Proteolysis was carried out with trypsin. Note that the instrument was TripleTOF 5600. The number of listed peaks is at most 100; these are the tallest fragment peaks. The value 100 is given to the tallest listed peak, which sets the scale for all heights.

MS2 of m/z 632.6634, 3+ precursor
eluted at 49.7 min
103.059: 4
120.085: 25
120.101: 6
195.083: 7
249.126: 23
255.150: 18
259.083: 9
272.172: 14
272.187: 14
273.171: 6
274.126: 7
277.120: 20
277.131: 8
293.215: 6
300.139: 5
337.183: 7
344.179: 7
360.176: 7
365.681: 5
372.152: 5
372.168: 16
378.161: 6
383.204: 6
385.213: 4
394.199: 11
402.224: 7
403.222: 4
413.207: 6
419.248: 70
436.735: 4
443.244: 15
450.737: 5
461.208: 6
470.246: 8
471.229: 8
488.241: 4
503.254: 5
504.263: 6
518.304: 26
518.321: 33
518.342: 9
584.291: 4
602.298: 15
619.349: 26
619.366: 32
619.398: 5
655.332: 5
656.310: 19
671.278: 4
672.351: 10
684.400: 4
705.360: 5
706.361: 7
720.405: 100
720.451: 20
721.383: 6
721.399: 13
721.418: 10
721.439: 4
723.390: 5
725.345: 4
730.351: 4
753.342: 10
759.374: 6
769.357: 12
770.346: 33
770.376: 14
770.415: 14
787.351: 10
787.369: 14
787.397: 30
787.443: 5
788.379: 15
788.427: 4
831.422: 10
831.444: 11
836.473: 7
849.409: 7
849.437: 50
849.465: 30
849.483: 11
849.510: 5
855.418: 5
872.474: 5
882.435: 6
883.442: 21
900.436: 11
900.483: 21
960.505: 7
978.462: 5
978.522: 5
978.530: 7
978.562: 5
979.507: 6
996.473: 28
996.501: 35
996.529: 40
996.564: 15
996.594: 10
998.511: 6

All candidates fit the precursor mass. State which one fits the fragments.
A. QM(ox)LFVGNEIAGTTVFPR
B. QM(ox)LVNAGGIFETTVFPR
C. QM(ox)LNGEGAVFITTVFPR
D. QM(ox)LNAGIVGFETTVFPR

The peptide is QM(ox)LVNAGGIFETTVFPR (B). Matched b and y fragment ions: 5 for A, 12 for B, 5 for C and 8 for D.

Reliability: very high, 99%
Peak labels: 272.172 y2, 419.248 y3, 518.304 y4, 619.349 y5, 720.405 y6, 849.437 y7, 996.501 y8, 488.241 b4, 602.298 b5, 730.351 b7, 787.369 b8, 900.483 b9, 255.150 y2-NH3, 402.224 y3-NH3, 831.444 y7-H2O, 978.522 y8-H2O, 979.507 y8-NH3, 259.083 b2-NH3, 372.152 b3-NH3, 470.246 b4-H2O, 471.229 b4-NH3, 584.291 b5-H2O, 655.332 b6-H2O, 656.310 b6-NH3, 769.357 b8-H2O, 770.346 b8-NH3, 882.435 b9-H2O, 883.442 b9-NH3, 759.374 a8, 249.126 int(FE-CO), 277.120 int(FE), 378.161 int(FET), 273.171 y2 M+1, 721.399 y6 M+1